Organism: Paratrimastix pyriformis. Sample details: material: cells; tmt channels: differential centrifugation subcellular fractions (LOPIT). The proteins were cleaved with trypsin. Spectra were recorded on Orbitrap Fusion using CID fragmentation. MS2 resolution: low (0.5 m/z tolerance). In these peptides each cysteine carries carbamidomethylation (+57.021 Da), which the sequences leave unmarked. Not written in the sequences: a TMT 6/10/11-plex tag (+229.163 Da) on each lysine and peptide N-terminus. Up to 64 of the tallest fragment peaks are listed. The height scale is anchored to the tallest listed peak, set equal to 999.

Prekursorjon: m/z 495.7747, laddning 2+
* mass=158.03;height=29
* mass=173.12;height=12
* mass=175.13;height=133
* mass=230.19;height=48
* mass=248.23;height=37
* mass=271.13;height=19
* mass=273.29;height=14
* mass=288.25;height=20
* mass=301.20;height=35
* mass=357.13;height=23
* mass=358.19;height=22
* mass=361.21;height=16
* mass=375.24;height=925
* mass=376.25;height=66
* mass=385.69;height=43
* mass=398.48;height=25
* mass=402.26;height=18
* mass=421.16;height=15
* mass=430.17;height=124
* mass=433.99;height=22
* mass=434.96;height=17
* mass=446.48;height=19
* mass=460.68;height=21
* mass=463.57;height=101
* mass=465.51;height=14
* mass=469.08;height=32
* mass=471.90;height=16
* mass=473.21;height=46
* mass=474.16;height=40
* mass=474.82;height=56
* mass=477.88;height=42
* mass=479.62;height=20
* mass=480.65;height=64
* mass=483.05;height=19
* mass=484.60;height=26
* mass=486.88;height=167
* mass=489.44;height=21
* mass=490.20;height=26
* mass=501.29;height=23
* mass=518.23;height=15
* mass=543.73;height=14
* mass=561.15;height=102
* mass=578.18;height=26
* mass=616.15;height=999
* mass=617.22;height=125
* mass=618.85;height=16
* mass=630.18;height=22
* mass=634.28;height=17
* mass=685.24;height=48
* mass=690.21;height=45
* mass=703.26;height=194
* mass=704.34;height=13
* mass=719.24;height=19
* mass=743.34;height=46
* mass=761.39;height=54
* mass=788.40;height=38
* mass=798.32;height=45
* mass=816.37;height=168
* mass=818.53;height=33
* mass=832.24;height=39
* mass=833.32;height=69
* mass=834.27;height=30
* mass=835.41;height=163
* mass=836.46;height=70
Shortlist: {"AEADSIR": "high"}
Modifications: only the fixed ones
Calculated monoisotopic mass: 989.5345 Da
Share of listed intensity explained: 69%
Cleavages seen: 6 of 6
Source protein: Thioredoxin reductase (PAPYR_1168, A0ABQ8US97)
Protein positions: 65-71
Precursor neutral mass: 989.535 Da
Stretches of unproven order: none
What each peak is: 175.13 -> y1, 288.25 -> y2, 375.24 -> y3, 490.20 -> y4, 561.15 -> y5, 690.21 -> y6, 301.20 -> b1, 430.17 -> b2, 501.29 -> b3, 616.15 -> b4, 703.26 -> b5, 816.37 -> b6, 158.03 -> y1-NH3, 357.13 -> y3-H2O, 685.24 -> b5-H2O, 798.32 -> b6-H2O, 788.40 -> a6, 486.88 -> prec-H2O++, 376.25 -> y3 iso1, 617.22 -> b4 iso1, 704.34 -> b5 iso1